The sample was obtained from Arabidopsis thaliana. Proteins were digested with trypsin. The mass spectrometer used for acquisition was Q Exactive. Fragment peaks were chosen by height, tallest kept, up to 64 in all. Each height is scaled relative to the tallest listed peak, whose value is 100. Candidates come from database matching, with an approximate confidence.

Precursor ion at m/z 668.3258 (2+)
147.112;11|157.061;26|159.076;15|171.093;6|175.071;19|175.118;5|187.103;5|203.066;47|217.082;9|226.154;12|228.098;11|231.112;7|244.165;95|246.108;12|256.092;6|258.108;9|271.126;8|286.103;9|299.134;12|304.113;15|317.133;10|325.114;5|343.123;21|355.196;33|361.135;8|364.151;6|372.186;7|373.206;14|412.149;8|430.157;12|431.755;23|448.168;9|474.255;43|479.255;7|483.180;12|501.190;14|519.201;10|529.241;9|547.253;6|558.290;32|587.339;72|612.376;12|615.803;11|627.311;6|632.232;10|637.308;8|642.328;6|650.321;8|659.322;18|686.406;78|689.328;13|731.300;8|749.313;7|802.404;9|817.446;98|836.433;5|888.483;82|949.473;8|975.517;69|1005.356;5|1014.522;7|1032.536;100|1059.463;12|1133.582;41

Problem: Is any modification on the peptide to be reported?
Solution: No, none.

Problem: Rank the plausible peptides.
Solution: SDTGSAMVLTEPK
Reliability: 99%
Other contenders: nothing close

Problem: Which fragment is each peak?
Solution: y10 (1032.54); y7 (817.45); y2 (244.17); y8 (888.48); y6 (686.41); y5 (587.34); y9 (975.52); b2 (203.07); y4 (474.26); y11 (1133.58); y3-H2O (355.20); y11-H2O^2+ (558.29); b4-H2O (343.12); a2 (175.07); parent-H2O^2+ (659.32); int. TG (159.08); b3 (304.11); y3 (373.21); b6-H2O (501.19); b5-H2O (430.16); int. TGS (246.11); y2-H2O (226.15); int. TGS-H2O (228.10); y12-H2O^2+ (615.80); y1 (147.11); b7-H2O (632.23); b6 (519.20); int. DT (217.08); b5 (448.17); b3-H2O (286.10); b8-H2O (731.30); b4 (361.14); y10-H2O (1014.52); y9-H2O^2+ (479.26); b8 (749.31)

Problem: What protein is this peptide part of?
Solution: Knl1 C-terminal RWD domain-containing protein (At2g04235, F4IV62), residues 228 to 240 (other genes whose proteins hold it: 4).

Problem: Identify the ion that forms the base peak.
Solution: What appears at m/z 1032.536 is y10, namely the last 10 residues (GSAMVLTEPK), charge 1+.

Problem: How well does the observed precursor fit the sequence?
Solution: Calc. m/z 668.3267, error -1.3 ppm.